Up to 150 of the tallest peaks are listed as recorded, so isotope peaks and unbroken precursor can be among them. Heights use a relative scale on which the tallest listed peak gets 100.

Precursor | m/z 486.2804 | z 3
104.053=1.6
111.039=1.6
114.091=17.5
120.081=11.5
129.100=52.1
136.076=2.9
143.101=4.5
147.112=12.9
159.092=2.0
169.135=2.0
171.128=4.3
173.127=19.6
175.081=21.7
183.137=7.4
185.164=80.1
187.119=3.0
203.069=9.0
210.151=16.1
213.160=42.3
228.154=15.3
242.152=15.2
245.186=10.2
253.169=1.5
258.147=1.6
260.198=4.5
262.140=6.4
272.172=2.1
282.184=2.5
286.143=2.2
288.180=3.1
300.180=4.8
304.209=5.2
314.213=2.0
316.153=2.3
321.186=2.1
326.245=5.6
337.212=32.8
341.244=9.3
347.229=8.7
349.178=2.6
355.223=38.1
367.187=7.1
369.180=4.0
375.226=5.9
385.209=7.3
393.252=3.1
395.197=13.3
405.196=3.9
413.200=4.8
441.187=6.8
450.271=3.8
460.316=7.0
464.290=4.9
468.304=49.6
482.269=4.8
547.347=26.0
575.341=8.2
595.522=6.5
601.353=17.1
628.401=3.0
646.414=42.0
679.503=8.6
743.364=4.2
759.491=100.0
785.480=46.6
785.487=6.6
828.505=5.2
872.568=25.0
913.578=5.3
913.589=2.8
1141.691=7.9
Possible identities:
- DSLDLKPISLLDK, probability 90%
Mods: none
Chemical formula: C65H113N15O22
Precursor mass error: +0.6 ppm
Neutral mass: 1455.819 Da
Stretches of unproven order: D1-S2, D4-L5, S9-L10
Annotation:
| m/z | ion |
|---|---|
| 785.480 | y7+ |
| 147.112 | y1+ |
| 203.069 | b2+ |
| 575.341 | y5+ |
| 1141.691 | y10+ |
| 385.209 | b7++ |
| 262.140 | y2+ |
| 375.226 | y3+ |
| 913.578 | y8+ |
| 288.180 | y5++ |
| 316.153 | b3+ |

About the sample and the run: Protease for the digest: trypsin.